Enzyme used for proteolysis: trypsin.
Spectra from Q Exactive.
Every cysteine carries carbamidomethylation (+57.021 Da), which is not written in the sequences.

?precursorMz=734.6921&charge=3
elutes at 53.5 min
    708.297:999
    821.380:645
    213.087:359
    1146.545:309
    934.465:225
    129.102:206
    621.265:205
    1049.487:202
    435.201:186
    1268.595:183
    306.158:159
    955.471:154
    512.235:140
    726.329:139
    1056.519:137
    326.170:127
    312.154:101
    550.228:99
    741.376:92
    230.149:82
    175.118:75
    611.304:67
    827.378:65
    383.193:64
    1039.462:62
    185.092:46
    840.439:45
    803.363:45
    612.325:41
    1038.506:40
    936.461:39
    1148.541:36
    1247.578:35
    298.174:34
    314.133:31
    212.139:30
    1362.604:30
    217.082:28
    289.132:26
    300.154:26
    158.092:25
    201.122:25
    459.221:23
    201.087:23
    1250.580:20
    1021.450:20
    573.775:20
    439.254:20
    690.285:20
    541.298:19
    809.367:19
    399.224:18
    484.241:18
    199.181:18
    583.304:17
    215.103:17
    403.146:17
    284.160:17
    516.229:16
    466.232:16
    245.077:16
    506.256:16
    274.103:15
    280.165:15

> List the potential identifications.
* TKPDVAEVDTPDILSADEMR (secure)

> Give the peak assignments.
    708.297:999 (y_6)
    821.380:645 (y_7)
    213.087:359 (PD internal)
    1146.545:309 (y_10)
    934.465:225 (y_8)
    129.102:206 (?)
    621.265:205 (y_5)
    1049.487:202 (y_9)
    435.201:186 (y_3)
    1268.595:183 (b_12)
    306.158:159 (y_2)
    955.471:154 (b_9)
    512.235:140 (PDVAE internal)
    726.329:139 (?)
    1056.519:137 (b_10)
    326.170:127 (PDI internal)
    312.154:101 (PDV internal)
    550.228:99 (y_4)
    741.376:92 (b_7)
    230.149:82 (b_2)
    175.118:75 (y_1)
    611.304:67 (PDVAEV internal)
    827.378:65 (?)
    383.193:64 (PDVA internal)
    1039.462:62 (?)
    185.092:46 (PD-CO internal)
    840.439:45 (b_8)
    803.363:45 (y_7-H2O)
    612.325:41 (?)
    1038.506:40 (b_10-H2O)
    936.461:39 (?)
    1148.541:36 (?)
    1247.578:35 (?)
    298.174:34 (?)
    314.133:31 (DTP internal)
    212.139:30 (b_2-H2O)
    1362.604:30 (?)
    217.082:28 (DT internal)
    289.132:26 (y_2-NH3)
    300.154:26 (VAE internal)
    158.092:25 (y_1-NH3)
    201.122:25 (LS internal)
    459.221:23 (y_8-NH3++)
    201.087:23 (AE internal)
    1250.580:20 (b_12-H2O)
    1021.450:20 (?)
    573.775:20 (y_10++)
    439.254:20 (PDIL internal)
    690.285:20 (y_6-H2O)
    541.298:19 (b_5)
    809.367:19 (?)
    399.224:18 (VAEV internal)
    484.241:18 (?)
    199.181:18 (?)
    583.304:17 (?)
    215.103:17 (DV internal)
    403.146:17 (SADE internal)
    284.160:17 (?)
    516.229:16 (?)
    466.232:16 (?)
    245.077:16 (DE internal)
    506.256:16 (?)
    274.103:15 (SAD internal)
    280.165:15 (?)

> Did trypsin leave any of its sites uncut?
Missed sites: 0.

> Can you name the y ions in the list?
y1, y2, y3, y4, y5, y6, y7, y8, y9 and y10.